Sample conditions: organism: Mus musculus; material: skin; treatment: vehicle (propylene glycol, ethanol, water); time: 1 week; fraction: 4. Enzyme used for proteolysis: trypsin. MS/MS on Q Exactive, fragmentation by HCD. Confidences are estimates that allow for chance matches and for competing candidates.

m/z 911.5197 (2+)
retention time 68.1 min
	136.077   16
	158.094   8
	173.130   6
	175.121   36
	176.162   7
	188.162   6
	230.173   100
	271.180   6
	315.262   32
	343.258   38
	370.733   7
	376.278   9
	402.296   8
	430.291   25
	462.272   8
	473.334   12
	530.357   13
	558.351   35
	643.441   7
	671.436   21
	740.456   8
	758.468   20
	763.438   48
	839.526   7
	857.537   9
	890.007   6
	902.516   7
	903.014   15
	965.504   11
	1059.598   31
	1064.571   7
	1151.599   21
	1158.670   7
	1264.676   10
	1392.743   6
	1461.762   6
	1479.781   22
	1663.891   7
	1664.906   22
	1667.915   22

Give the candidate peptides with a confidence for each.
(tmt)-LSQLSVSDVTTSSLR
Estimated confidence: 0.99

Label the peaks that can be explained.
tag ion 230.173; y7 763.438; b1 343.258; y1 175.121; b3 558.351; a1 315.262; b8 1059.598; b2 430.291; y14 1479.781; b4 671.436; y11 1151.599; b5 758.468; precursor-NH3(2+) 903.014; a3 530.357; y9 965.504; y12 1264.676; b6 857.537; y1-NH3 158.094; a2 402.296; b5-H2O 740.456; y4 462.272; b9 1158.670; y10 1064.571; b6-H2O 839.526; a4 643.441; precursor-H2O(2+) 902.516; y2-NH3 271.180; y13 1392.743; y14-H2O 1461.762

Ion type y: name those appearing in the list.
y1, y4, y7, y9, y10, y11, y12, y13 and y14.

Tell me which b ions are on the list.
b1, b2, b3, b4, b5, b6, b8 and b9.